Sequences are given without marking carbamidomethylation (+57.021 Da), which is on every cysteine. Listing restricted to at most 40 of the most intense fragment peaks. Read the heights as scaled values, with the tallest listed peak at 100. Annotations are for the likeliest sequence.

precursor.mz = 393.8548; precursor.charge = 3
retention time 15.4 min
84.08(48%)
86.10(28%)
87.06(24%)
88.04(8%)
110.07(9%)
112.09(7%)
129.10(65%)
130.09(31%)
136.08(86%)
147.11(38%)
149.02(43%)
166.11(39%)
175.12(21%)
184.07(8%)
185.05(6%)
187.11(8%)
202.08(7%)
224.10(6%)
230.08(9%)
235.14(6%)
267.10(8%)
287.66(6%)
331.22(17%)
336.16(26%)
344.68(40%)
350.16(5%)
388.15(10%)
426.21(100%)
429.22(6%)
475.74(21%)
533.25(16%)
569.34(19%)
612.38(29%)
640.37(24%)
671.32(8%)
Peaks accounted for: y1 +R at 175.12, y2 +R at 331.22, y2 2+ at 166.11, y5 2+ +GAD at 287.66, y6 2+ +N at 344.68, y7 2+ +Y at 426.21, y8 2+ +V at 475.74, y9 2+ +D at 533.25, b2 +ND at 230.08, y3-NH3 at 429.22, y6-NH3 at 671.32, y6-NH3 2+ at 336.16, a1 at 87.06, a2 at 202.08, immonium D at 88.04, immonium R-NH3 at 112.09, immonium Y at 136.08
Top hit: NDVYNGADRR [near certain, 99%]
Theoretical neutral mass: 1178.5428 Da; Mass error: -0.2 ppm; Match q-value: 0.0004; Protein: Uncharacterized protein (DPMN_105037, A0A9D4HGB3); Species: Dreissena polymorpha; Observed mass: 1178.543 Da; Order not fixed by the main ion series: G6-D8

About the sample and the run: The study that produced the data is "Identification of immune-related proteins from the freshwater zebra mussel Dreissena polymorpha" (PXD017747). The origin of the sample is Dreissena polymorpha. The digesting enzyme was trypsin. Run on Q Exactive HF.